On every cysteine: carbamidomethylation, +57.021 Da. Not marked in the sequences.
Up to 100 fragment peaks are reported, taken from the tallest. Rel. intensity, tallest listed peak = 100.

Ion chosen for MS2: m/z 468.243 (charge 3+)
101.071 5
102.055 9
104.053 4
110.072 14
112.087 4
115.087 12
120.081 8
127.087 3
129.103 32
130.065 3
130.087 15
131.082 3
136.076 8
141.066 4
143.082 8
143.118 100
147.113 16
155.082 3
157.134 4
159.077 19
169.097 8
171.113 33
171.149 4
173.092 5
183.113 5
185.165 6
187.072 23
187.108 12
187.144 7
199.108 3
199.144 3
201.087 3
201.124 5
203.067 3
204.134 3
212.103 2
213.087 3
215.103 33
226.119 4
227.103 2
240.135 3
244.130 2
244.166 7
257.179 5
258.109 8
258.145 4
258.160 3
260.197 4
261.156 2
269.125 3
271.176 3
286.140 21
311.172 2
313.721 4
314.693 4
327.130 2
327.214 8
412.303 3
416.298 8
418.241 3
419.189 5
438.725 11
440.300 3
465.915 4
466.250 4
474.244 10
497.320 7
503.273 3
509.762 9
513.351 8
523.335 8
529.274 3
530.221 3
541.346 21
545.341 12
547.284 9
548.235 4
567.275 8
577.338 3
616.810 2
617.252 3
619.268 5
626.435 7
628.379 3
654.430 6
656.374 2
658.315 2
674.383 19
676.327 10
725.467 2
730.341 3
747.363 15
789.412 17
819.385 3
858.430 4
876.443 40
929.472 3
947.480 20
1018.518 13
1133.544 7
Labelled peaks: [(147.113, "y1 +K"), (260.197, "y2 +L"), (416.298, "y3 +R"), (545.341, "y4 +E"), (674.383, "y5 +E"), (789.412, "y6 +D"), (876.443, "y7 +S"), (438.725, "y7++"), (947.480, "y8 +A"), (474.244, "y8++"), (1018.518, "y9 +A"), (509.762, "y9++"), (1133.544, "y10 +D"), (567.275, "y10++"), (616.810, "y11++ +V"), (171.113, "b2 +AV"), (129.103, "y1-H2O"), (130.087, "y1-NH3"), (656.374, "y5-H2O"), (858.430, "y7-H2O"), (929.472, "y8-H2O"), (143.118, "a2"), (115.087, "int. AA-CO"), (131.082, "int. AS-CO"), (141.066, "int. AS-H2O"), (143.082, "int. AA"), (159.077, "int. AS"), (171.149, "int. VV-CO"), (187.072, "int. DA"), (187.108, "int. VD-CO"), (199.144, "int. VV"), (203.067, "int. SD"), (215.103, "int. VD"), (258.109, "int. DAA"), (286.140, "int. VDA"), (530.221, "int. DEER"), (102.055, "Imm-E"), (112.087, "Imm-R-NH3")]
Best candidate: AVVDAASDEERLK [0.99]
Molecular formula: C58H99N17O23
Calculated monoisotopic mass: 1401.7100 Da
Intensity explained: 65%
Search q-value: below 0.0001
Stretches of unproven order: A1-V2
Apparently also in the isolation window: GIRLTIAEERDK/3 at m/z 467.60, with b3 327.214, y3 418.241, b4 440.300, b5 541.346, y4 547.284, b6 654.430, y5 676.327, b7 725.467, y6 747.363

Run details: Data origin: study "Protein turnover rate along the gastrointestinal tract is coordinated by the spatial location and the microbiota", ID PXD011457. The biological material was derived from Mus musculus. Recorded for this sample: fraction: SAX fraction pH 11. Peptides were produced with trypsin as the protease. Acquired with HCD fragmentation.